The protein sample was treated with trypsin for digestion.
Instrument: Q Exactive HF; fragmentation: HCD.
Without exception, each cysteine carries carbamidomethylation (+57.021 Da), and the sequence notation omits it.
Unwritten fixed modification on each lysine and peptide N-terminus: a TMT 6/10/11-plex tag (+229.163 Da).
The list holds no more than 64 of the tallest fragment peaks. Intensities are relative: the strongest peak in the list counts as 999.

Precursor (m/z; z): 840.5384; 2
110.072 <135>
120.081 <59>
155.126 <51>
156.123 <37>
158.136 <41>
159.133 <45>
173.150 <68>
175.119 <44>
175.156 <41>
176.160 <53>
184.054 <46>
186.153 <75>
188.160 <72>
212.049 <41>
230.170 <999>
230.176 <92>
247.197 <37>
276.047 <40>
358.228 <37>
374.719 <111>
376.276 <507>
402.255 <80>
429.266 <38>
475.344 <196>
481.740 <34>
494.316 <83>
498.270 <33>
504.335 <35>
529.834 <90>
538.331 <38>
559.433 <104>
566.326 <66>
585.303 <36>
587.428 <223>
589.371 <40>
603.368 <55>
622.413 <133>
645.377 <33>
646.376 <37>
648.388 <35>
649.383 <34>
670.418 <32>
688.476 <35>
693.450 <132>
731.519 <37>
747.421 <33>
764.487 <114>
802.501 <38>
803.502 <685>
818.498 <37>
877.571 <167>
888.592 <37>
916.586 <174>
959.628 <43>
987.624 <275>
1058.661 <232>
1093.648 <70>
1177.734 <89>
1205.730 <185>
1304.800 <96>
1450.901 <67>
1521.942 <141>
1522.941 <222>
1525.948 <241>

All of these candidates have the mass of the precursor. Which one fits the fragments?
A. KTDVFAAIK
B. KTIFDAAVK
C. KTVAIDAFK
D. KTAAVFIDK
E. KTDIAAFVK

Option E. Number of matched b and y ions: 7 for A, 8 for B, 5 for C, 5 for D and 18 for E.

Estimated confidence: high
What each peak is:
376.28 y1 +K
475.34 y2 +V
622.41 y3 +F
693.45 y4 +A
764.49 y5 +A
877.57 y6 +I
1093.65 y8 +TD
587.43 b1 +K
688.48 b2 +T
803.50 b3 +D
916.59 b4 +I
987.62 b5 +A
494.32 b5++
1058.66 b6 +A
529.83 b6++
1205.73 b7 +F
603.37 b7++
1304.80 b8 +V
559.43 a1
888.59 a4
959.63 a5
1177.73 a7
120.08 immonium F
230.17 tag ion